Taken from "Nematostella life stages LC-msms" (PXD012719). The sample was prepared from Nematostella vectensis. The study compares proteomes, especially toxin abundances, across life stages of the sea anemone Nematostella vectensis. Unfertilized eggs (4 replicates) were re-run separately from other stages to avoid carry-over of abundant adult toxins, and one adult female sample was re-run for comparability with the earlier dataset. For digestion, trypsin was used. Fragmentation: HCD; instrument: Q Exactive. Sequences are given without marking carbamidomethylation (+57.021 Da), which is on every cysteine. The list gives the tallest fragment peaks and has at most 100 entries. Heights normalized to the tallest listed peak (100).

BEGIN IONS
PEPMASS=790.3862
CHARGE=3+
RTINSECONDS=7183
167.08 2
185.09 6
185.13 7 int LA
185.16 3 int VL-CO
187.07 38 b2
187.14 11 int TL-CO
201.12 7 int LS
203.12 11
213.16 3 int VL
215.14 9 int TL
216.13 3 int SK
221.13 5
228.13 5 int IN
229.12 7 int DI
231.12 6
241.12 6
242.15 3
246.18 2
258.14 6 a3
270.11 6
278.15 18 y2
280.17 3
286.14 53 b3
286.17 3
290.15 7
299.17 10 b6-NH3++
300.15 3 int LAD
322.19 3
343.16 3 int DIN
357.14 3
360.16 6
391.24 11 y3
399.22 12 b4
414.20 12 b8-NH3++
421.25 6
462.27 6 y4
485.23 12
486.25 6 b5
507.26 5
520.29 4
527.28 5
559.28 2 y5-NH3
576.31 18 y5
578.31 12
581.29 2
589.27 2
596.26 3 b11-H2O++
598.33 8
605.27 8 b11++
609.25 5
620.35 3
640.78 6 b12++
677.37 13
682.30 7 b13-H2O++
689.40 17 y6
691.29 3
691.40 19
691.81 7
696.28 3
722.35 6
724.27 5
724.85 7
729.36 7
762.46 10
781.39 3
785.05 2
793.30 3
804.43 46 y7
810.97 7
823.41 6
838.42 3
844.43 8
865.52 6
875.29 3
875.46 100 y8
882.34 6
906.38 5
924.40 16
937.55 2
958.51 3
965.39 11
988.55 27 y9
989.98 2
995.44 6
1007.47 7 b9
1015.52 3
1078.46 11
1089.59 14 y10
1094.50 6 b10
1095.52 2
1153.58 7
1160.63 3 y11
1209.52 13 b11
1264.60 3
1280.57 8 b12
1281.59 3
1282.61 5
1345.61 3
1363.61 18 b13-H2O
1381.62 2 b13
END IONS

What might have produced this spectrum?
  DAVLSKDDYSDATLADINALMK [firm]

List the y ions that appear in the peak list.
y2, y3, y4, y5, y6, y7, y8, y9, y10 and y11.

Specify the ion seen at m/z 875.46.
The identity of the m/z 875.46 peak is y8: the last 8 residues (ADINALMK), charge 1+.

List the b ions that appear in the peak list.
b2, b3, b4, b5, b9, b10, b11, b12 and b13.

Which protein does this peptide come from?
Alpha actinin (NEMVEDRAFT_v1g206855, A7S4X0), residues 410 to 431; number of other genes with the same peptide: 1.